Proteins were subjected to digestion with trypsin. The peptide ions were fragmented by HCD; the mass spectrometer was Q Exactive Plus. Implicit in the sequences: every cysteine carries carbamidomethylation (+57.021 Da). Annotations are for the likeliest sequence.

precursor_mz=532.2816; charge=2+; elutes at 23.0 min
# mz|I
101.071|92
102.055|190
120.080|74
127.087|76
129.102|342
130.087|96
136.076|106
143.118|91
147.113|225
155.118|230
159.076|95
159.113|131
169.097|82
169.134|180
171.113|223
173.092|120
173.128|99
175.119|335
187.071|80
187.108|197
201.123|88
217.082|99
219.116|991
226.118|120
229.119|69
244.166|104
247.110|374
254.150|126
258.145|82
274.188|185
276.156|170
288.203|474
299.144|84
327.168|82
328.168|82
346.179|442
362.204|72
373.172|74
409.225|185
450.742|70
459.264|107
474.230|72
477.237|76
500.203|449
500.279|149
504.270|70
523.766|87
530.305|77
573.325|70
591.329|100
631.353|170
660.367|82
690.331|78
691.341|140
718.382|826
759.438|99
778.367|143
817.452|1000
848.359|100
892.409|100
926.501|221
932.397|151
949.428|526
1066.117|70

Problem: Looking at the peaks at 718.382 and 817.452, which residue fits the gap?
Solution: The separation is 99.070, consistent with valine (V) at residue mass 99.068.

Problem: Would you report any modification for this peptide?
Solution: Yes. On the peptide: oxidation on M1.

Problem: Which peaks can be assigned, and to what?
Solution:
175.119 y1 +R
274.188 y2 +V
530.305 y4 +QQ
631.353 y5 +T
718.382 y6 +S
817.452 y7 +V
409.225 y7^2
247.110 b2 +M(ox)V
346.179 b3 +V
328.168 b3-H2O
219.116 a2
500.279 parent-CH4SO^2
523.766 parent-NH3^2
101.071 Q immonium

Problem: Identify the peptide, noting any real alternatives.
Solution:
* M(ox)VVSTQQVR | confident